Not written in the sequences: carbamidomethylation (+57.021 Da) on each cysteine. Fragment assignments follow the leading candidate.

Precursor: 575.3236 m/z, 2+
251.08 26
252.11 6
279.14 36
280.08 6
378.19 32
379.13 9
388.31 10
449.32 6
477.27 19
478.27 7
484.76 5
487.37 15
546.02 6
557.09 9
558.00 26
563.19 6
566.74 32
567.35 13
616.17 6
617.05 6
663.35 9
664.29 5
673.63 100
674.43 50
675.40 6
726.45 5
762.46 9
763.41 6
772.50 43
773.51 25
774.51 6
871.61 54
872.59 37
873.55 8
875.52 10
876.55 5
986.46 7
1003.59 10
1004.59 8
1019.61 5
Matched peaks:
388.31 → y3
487.37 → y4
673.63 → y5
772.50 → y6
871.61 → y7
279.14 → b2
378.19 → b3
477.27 → b4
663.35 → b5
762.46 → b6
875.52 → b7
1003.59 → b8
986.46 → b8-NH3
251.08 → a2
449.32 → a4
566.74 → p-H2O^2
379.13 → b3 13C
478.27 → b4 13C
664.29 → b5 13C
674.43 → y5 13C
763.41 → b6 13C
773.51 → y6 13C
872.59 → y7 13C
876.55 → b7 13C
1004.59 → b8 13C
Proposed peptides:
1. MFVVWVLQK (0.99)
Modified residues: none; Formula: C57H88N12O11S; Monoisotopic mass: 1148.6416 Da; Precursor mass error: -7.8 ppm; Explained intensity: 83%; Cleavages seen: 7 of 8; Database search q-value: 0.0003; Source protein: Uncharacterized protein (CHLRE_07g323450v5, A0A2K3DJ67); Order not shown by the fragments: M1-F2

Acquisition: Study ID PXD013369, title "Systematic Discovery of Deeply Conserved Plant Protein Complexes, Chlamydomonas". The sample was prepared from Chlamydomonas reinhardtii. Experimental condition: run type: fraction series; strain: UTEX 2337 (cell wall-less); material: whole cells; extract: nuclear extract (CelLytic PN kit); method: size exclusion fractionation (BioSep-SEC-s4000), Orbitrap Fusion; fraction: 34. Digestion was done with trypsin. Expect fragment mass errors of up to 0.5 m/z.